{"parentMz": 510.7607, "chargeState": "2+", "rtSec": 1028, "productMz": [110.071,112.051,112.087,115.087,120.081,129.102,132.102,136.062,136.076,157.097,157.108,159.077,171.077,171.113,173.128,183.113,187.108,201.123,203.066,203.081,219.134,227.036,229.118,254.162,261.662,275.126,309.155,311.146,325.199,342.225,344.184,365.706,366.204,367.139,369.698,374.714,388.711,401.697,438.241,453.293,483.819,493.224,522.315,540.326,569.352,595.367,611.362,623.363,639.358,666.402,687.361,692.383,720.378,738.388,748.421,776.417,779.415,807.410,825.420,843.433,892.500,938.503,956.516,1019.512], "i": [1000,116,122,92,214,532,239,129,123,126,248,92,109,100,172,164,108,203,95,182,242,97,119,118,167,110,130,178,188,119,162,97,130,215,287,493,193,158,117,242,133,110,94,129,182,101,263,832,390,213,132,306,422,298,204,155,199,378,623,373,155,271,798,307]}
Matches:
1. RPAKSM[+15.9949]DSL - highly likely
PTMs: oxidation on M6; Monoisotopic mass: 1019.5070 Da; Precursor error: -0.1 ppm; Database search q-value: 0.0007; Observed mass: 1019.507 Da
Identified fragments:
112.09 → imm. R-NH3
132.10 → y1
201.12 → y2-H2O
219.13 → y2
254.16 → b2
261.66 → b5-H2O^2+
325.20 → b3
344.18 → b6^2+
401.70 → b7^2+
453.29 → b4
522.32 → b5-H2O
540.33 → b5
623.36 → b6-CH4SO
687.36 → b6
738.39 → b7-CH4SO
825.42 → b8-CH4SO

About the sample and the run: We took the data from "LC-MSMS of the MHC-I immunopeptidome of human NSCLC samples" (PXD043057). Taxonomy: Homo sapiens. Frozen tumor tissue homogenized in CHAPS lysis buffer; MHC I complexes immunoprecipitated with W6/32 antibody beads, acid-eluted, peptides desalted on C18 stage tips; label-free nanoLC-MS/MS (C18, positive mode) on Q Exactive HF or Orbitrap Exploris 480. Sample conditions: material: lung tumor tissue; clinical group: non-small cell lung carcinoma; extract: MHC class I immunoprecipitation (W6/32), eluted peptides. Digestion: none; peptides measured without protease treatment.